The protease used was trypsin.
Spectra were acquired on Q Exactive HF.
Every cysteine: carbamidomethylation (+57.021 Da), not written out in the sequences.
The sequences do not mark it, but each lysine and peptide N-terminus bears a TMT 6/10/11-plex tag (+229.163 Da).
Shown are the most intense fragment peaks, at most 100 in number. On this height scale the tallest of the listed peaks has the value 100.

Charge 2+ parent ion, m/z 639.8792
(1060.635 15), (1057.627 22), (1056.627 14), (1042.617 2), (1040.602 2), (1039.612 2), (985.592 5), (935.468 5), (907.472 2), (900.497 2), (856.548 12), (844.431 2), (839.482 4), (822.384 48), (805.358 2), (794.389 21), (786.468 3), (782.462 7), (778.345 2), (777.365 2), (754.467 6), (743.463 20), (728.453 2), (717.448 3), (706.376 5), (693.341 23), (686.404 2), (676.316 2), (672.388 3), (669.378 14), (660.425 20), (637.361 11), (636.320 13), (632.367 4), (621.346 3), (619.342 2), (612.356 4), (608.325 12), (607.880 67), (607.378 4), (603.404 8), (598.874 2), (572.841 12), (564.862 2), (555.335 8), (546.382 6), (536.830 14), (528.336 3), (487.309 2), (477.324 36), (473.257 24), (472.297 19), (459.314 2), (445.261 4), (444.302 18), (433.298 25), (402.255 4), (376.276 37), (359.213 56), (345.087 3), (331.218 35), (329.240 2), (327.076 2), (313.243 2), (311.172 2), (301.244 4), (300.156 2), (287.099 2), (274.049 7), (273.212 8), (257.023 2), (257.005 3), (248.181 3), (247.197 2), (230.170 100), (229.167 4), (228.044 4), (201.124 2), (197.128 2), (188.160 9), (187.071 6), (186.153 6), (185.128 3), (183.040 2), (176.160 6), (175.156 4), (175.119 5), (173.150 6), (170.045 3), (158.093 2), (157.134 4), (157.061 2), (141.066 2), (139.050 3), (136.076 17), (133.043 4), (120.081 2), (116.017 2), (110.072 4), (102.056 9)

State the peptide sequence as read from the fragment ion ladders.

The precursor at m/z 639.8792, charge 2+, has a neutral mass of 1277.744 Da.

y ions, from the C-terminus, starting at water plus a proton (19.018):
y1 376.276: +357.258 = K(+229.16)
y2 433.298: +57.022 = G
y3 546.382: +113.084 = L/I
y4 603.404: +57.022 = G
y5 660.425: +57.021 = G
From the final y ion to the full peptide (MH+): 618.33 = unidentified residues

b ladder from the N-terminus, baseline proton = 1.007:
b1 359.213: +358.206 = E with the terminal +229.16
b2 472.297: +113.084 = L/I

The complement of y 660.425 lies 147.04 from b 472.297: M(+15.99)

ELM(+15.99)GGIGK matches; calculated mass 1277.742 Da. The mass differences alone cannot distinguish L from I.

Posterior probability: 0.99
Fragment annotation:
- 102.056: imm E
- 230.170: tag ion
- 331.218: a1
- 359.213: b1
- 376.276: y1
- 433.298: y2
- 444.302: a2
- 472.297: b2
- 546.382: y3
- 555.335: b3-CH4SO
- 603.404: y4
- 607.880: precursor-CH4SO^2
- 612.356: b4-CH4SO
- 660.425: y5
- 669.378: b5-CH4SO
- 743.463: y6-CH4SO
- 782.462: b6-CH4SO
- 839.482: b7-CH4SO
- 856.548: y7-CH4SO
Further peaks fit a co-eluting peptide: ENYGELADCCTK (3+, m/z 639.98): b2 473.257, y2 477.324, b3 636.320, b4 693.341, b5 822.384, b6 935.468